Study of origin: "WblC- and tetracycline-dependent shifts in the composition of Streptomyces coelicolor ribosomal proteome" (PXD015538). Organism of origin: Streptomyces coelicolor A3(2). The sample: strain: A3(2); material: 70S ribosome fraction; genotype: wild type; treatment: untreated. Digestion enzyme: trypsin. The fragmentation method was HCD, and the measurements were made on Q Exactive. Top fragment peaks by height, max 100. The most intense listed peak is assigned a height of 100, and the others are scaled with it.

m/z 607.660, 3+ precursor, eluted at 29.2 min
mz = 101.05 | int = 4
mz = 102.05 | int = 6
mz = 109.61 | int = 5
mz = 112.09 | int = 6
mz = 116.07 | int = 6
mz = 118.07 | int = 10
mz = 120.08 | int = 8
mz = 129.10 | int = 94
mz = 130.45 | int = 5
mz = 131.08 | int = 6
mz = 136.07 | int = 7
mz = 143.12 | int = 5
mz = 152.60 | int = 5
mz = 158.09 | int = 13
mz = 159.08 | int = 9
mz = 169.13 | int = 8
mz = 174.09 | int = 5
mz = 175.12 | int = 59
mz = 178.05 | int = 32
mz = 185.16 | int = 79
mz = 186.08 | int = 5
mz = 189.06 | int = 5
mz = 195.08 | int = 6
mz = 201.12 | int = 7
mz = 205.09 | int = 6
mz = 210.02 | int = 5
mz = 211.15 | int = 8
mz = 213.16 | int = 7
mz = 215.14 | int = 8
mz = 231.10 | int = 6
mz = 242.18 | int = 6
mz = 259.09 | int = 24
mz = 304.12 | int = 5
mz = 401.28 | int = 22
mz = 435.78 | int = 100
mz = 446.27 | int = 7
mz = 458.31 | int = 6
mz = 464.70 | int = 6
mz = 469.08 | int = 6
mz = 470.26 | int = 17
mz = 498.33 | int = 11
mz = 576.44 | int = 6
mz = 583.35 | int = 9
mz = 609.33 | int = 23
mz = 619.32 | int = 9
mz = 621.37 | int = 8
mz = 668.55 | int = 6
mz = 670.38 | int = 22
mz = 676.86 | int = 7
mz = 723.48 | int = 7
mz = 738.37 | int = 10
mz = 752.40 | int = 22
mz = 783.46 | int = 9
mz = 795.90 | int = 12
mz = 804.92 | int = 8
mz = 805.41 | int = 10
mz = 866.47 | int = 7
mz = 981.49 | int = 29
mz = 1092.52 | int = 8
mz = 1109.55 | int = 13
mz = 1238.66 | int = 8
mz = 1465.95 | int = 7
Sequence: LVEELKQDKEYTGLR
Posterior probability: 99%
Elemental formula: C80H133N21O27
Monoisotopic mass: 1819.9680 Da
Bond coverage: 9 of 14
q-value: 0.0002
Organism: Streptomyces coelicolor
Neutral mass: 1819.958 Da
Order taken from the database: L1-V2, E3-L5, T12-L14
Identified fragments: imm(E) (102.05), imm(R-NH3) (112.09), imm(Y) (136.07), y1-NH3 (158.09), y1 (175.12), a2 (185.16), b2 (213.16), y4 (446.27), y5 (609.33), y10^2 (619.32), y6 (738.37), y13-H2O^2 (795.90), y7 (866.47), y8 (981.49), y9-NH3 (1092.52), y9 (1109.55)